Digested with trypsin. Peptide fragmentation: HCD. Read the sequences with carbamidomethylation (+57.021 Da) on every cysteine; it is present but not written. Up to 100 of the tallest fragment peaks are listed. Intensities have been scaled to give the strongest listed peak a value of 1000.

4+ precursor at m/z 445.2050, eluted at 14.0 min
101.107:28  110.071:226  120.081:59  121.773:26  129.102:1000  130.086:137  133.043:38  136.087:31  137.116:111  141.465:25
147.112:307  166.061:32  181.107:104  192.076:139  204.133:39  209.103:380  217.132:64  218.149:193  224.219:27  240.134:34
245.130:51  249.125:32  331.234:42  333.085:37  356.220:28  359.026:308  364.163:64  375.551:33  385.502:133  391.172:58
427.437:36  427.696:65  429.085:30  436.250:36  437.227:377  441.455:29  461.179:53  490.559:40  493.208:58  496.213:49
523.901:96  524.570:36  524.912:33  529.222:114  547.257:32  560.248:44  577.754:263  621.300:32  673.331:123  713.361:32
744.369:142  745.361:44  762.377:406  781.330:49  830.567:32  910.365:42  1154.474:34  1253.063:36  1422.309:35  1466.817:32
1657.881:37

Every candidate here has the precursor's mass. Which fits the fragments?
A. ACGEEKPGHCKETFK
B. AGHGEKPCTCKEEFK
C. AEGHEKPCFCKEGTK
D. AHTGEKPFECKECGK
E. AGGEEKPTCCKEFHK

Candidate D.

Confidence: secure
Peak assignments:
* 147.112 = y1
* 204.133 = y2
* 364.163 = y3
* 493.208 = y4
* 621.300 = y5
* 781.330 = y6
* 391.172 = y6^2
* 910.365 = y7
* 529.222 = y8^2
* 577.754 = y9^2
* 385.502 = y9^3
* 523.901 = y13^3
* 209.103 = b2
* 496.213 = b5
* 129.102 = y1-H2O
* 130.086 = y1-NH3
* 181.107 = a2
* 101.107 = immonium K
* 110.071 = immonium H
* 120.081 = immonium F
* 133.043 = immonium C(cam)